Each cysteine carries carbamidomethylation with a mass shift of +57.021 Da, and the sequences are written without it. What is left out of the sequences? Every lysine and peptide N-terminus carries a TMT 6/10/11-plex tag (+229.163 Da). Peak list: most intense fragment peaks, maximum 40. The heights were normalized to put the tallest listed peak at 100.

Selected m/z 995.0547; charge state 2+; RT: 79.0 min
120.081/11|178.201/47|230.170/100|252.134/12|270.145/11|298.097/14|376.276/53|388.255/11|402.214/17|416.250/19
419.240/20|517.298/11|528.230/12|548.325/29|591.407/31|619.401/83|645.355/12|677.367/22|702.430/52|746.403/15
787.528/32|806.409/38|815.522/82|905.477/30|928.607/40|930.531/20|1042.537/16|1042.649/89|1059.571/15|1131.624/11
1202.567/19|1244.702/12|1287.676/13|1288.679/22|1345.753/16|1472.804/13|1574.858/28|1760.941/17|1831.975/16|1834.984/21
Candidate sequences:
* WTQTLAELDLAVPFR | 0.99
Mods: only the fixed ones
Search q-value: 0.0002
Protein: Nuclear migration protein nudC (Nudc, O35685)
Protein's organism: Mus musculus
Fragment ions:
Imm-F: 120.081
whole tag: 230.170
a1: 388.255
y3-NH3: 402.214
b1: 416.250
y3: 419.240
b2: 517.298
b3: 645.355
y6: 702.430
b4: 746.403
b6: 930.531
b7-NH3: 1042.537
b7: 1059.571
b9: 1287.676
y13: 1472.804

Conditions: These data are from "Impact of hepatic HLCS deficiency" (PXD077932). The specimen is from Mus musculus. The sample: run type: fraction series; material: liver; genotype: Hlcs floxed; time: 24 h fasted; tmt mix: eGFP-injected control and iCre-injected Hlcs liver knockout; fraction: 11. Digestion was done with trypsin. MS/MS on Orbitrap Fusion Lumos, fragmentation by HCD.